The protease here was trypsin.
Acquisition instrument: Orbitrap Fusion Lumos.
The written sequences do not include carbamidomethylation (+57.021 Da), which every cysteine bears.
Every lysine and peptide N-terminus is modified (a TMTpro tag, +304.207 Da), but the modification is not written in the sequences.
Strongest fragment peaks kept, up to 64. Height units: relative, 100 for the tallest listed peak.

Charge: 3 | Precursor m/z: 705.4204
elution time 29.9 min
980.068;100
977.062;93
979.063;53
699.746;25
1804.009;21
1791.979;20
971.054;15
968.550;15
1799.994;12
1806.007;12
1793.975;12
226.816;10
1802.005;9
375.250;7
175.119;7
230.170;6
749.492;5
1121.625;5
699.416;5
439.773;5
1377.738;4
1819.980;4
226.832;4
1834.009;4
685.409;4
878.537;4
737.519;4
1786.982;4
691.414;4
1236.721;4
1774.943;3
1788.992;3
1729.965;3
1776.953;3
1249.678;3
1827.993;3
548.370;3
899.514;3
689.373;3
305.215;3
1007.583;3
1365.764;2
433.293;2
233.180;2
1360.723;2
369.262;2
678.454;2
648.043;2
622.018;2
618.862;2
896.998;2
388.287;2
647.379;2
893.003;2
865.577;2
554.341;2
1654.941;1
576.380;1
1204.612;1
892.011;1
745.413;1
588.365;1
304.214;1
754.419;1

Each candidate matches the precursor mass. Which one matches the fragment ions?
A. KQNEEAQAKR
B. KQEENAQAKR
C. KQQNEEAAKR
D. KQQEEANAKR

Answer: C, KQQNEEAAKR. Matched b and y ions stand at 11 for A, 11 for B, 21 for C and 12 for D.

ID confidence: 0.99
Fragment assignments:
699.75 → p-NH3^3
375.25 → y4^2
175.12 → y1
749.49 → y4
1121.63 → y7
699.42 → p-H2O^3
439.77 → y5^2
1377.74 → y9
878.54 → y5
737.52 → b1
1236.72 → b5
1249.68 → y8
689.37 → y9^2
305.22 → tag ion
1007.58 → y6
1365.76 → b6
433.29 → b2^2
1360.72 → y9-NH3
369.26 → b1^2
678.45 → y3
618.86 → b5^2
865.58 → b2
554.34 → b4^2
745.41 → b8-H2O^2
304.21 → y2^2
754.42 → b8^2